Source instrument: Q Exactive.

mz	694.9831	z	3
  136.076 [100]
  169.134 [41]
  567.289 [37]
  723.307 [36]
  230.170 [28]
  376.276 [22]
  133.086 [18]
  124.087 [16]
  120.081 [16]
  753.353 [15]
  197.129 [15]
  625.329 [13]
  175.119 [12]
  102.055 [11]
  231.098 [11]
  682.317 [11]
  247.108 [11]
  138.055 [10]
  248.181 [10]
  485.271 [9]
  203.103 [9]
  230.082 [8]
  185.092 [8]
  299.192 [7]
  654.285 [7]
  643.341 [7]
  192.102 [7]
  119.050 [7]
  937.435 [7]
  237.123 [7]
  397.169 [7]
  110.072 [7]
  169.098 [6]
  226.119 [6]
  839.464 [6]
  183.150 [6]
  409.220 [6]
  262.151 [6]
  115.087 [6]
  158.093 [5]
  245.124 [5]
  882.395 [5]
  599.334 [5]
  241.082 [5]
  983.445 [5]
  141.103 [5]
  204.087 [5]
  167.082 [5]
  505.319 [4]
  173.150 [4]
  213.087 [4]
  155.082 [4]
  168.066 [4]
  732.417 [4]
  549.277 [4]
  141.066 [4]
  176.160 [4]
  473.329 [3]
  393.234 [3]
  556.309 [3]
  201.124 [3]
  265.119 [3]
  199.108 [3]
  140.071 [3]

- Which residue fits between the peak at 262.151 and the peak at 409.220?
  For a gap of 147.069, the match is phenylalanine (F), with residue mass 147.068.

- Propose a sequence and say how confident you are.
  (tmt)-S(ph)WASPVYTEADGTFSR (confidence 99%)

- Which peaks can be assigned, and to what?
  102.055 → immonium E
120.081 → immonium F
136.076 → immonium Y
158.093 → y1-NH3
167.082 → int. SP-H2O
169.134 → int. PV-CO
175.119 → y1
185.092 → int. SP
197.129 → int. PV
203.103 → int. TE-CO
213.087 → int. TE-H2O
230.170 → tag ion
231.098 → int. TE
237.123 → int. YT-CO
245.124 → y2-NH3
247.108 → int. YT-H2O
262.151 → y2
265.119 → int. YT
397.169 → b1
409.220 → y3
485.271 → b2-H3PO4
549.277 → y5-H2O
556.309 → b3-H3PO4
567.289 → y5
643.341 → b4-H3PO4
654.285 → b3
682.317 → y6
723.307 → b4-H2O
753.353 → y7
839.464 → b6-H3PO4
882.395 → y8
937.435 → b6
983.445 → y9

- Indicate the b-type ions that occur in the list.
  b1, b3 and b6.

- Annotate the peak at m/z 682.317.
  m/z 682.317 is due to y6, that is, the last 6 residues (DGTFSR), charge 1+.

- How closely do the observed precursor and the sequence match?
  The computed m/z is 694.9839; the error is therefore -1.1 ppm.